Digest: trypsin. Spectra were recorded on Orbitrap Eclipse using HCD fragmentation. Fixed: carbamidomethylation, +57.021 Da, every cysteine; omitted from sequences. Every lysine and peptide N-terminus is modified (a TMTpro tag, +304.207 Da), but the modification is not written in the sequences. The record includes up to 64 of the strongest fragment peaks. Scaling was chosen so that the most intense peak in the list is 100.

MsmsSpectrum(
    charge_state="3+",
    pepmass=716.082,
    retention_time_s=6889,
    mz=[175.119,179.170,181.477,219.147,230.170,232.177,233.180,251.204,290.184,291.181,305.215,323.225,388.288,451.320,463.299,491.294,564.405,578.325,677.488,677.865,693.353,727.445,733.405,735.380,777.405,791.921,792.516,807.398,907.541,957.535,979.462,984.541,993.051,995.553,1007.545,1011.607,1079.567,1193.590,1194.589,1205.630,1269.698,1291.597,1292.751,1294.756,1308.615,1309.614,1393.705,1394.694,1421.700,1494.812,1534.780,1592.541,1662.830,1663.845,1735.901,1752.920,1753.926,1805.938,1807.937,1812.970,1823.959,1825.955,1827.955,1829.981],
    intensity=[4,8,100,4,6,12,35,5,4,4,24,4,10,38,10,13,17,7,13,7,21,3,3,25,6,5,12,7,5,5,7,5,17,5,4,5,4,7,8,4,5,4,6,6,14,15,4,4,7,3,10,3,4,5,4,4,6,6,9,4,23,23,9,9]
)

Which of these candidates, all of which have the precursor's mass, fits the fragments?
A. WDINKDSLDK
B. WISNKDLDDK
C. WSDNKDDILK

C
Looking at matched b and y ions, we get 2 for A, 2 for B and 13 for C.

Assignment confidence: 0.99
Peak annotations: 451.320 -> y1, 735.380 -> b7++, 305.215 -> whole tag, 693.353 -> b3, 564.405 -> y2, 677.488 -> y3, 491.294 -> b1, 792.516 -> y4, 463.299 -> a1, 578.325 -> b2, 677.865 -> b6++, 807.398 -> b4, 777.405 -> int(DNKD), 791.921 -> b8++, 907.541 -> y5, 727.445 -> y7++